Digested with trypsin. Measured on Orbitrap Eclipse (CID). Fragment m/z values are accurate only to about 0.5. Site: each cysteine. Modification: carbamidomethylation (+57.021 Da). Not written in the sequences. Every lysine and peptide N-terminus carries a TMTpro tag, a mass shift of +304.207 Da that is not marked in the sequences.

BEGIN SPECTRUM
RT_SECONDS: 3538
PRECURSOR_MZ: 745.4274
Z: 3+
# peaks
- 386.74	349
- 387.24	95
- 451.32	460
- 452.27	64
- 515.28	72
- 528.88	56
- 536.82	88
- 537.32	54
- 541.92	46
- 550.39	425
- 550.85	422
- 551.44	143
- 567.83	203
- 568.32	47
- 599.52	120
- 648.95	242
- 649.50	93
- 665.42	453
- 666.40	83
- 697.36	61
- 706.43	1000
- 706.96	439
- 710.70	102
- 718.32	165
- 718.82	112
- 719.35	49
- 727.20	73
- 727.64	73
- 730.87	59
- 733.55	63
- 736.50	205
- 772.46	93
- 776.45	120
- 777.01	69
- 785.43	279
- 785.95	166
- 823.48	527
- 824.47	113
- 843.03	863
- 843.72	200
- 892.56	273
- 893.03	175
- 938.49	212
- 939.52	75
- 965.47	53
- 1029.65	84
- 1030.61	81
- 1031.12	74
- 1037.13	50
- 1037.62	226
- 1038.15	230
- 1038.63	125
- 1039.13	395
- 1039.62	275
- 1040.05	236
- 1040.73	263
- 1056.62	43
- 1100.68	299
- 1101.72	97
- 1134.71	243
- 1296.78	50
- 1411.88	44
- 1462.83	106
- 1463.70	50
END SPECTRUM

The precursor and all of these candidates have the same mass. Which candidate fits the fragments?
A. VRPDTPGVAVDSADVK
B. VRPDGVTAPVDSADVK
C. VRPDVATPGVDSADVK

B

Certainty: very strong, 99%
Peak annotations:
b4 2+ 386.74
y1 451.32
y1 iso1 452.27
b7 2+ 515.28
b8-H2O 2+ 541.92
y2 550.39
b8 2+ 550.85
y8 2+ 567.83
b9 2+ 599.52
b10 2+ 648.95
y3 665.42
y3 iso1 666.40
b11-H2O 2+ 697.36
b11 2+ 706.43
y4 736.50
b4 772.46
b13-H2O 2+ 776.45
b13 2+ 785.43
y5 823.48
y5 iso1 824.47
b14 2+ 843.03
b15 2+ 892.56
y6 938.49
y6 iso1 939.52
b7 1029.65
y7 1037.62
b8 1100.68
b8 iso1 1101.72
y8 1134.71
b10 1296.78
b11 1411.88
y12 1462.83
y12 iso1 1463.70